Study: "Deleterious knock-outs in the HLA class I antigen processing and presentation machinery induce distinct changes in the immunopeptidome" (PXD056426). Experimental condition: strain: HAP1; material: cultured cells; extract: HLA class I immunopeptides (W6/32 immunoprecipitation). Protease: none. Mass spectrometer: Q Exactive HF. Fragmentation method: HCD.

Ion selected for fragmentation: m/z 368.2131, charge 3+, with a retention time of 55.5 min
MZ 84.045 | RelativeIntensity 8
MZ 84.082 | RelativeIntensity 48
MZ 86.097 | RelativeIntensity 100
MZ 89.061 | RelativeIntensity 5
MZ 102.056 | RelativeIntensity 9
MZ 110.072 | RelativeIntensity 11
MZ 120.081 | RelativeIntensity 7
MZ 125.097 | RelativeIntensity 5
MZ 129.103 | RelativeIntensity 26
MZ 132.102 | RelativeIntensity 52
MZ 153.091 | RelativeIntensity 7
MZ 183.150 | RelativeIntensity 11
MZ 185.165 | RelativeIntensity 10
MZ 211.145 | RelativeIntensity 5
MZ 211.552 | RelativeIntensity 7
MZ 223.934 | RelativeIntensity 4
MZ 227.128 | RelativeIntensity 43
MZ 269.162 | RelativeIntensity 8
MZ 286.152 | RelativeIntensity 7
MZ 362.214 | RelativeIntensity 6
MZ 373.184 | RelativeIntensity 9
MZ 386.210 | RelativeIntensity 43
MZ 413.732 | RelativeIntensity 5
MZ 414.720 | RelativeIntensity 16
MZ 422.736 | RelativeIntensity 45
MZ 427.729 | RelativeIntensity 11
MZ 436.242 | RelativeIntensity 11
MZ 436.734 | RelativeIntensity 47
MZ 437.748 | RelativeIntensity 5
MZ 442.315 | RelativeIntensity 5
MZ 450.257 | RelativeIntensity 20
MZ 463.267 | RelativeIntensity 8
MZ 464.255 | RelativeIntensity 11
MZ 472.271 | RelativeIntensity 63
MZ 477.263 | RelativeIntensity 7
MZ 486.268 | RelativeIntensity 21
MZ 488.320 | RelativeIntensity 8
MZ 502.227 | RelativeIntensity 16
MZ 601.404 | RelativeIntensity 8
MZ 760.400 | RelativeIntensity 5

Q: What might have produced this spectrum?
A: RESELRTVL (prob. 0.99)

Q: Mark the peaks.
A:
m/z 132.102: y1
m/z 488.320: y4
m/z 601.404: y5
m/z 286.152: b2
m/z 373.184: b3
m/z 502.227: b4
m/z 386.210: b6++
m/z 436.734: b7++
m/z 486.268: b8++
m/z 427.729: b7-H2O++
m/z 477.263: b8-H2O++
m/z 362.214: parent-H2O+++
m/z 84.045: imm. E-H2O
m/z 86.097: imm. L/I
m/z 102.056: imm. E

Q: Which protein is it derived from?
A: Protein MMS22-like (MMS22L, Q6ZRQ5), residues 661 to 669.

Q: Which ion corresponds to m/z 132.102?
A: At m/z 132.102: y1, corresponding to the last residue (L), charge 1+.